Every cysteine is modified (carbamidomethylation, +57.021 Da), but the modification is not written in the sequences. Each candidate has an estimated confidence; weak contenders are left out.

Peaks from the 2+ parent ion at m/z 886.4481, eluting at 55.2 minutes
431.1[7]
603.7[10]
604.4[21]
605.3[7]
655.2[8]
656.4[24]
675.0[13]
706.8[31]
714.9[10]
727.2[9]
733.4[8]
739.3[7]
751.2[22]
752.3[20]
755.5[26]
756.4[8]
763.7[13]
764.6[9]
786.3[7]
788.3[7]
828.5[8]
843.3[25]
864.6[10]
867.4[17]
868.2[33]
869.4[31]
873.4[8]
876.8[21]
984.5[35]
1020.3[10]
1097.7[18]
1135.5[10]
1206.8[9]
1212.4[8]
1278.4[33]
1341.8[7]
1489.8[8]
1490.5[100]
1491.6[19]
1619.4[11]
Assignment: MLDAEDIVGTAR(+6)PDEK(+6) 99%
Mods: a heavy SILAC label on R12 and a heavy SILAC label on K16 | Molecular formula: C61[13C]12H122N20O28S | Monoisotopic mass: 1770.8861 Da | Precursor error: -2.5 ppm | Intensity explained: 54% | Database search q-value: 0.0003 | Protein match: Alpha-actinin-1 (Actn1, Q7TPR4) | Position in protein: 221-236 | Taxon: Mus musculus | Neutral mass: 1770.882 Da | Stretches of unproven order: M1-D3, V8-G9, P13-D14
Labelled peaks: 431.1 b4 | 656.4 y5 | 675.0 b6 | 706.8 y13²⁺ | 727.2 y6 | 788.3 b7 | 828.5 y7 | 867.4 y8-H2O | 868.2 y8-NH3 | 984.5 y9 | 1097.7 y10 | 1212.4 y11 | 1278.4 b12 | 1490.5 b14 | 1491.6 b14+i | 1619.4 b15

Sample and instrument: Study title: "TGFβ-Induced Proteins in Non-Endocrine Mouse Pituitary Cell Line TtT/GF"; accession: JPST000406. Source organism: Mus musculus. Recorded for this sample: strain: TtT/GF; material: cultured cells; silac mix: vehicle (light) and TGFβ (heavy); fraction: fraction 2. Protease for the digest: trypsin. Run on LTQ Orbitrap. Expect fragment mass errors of up to 0.5 m/z.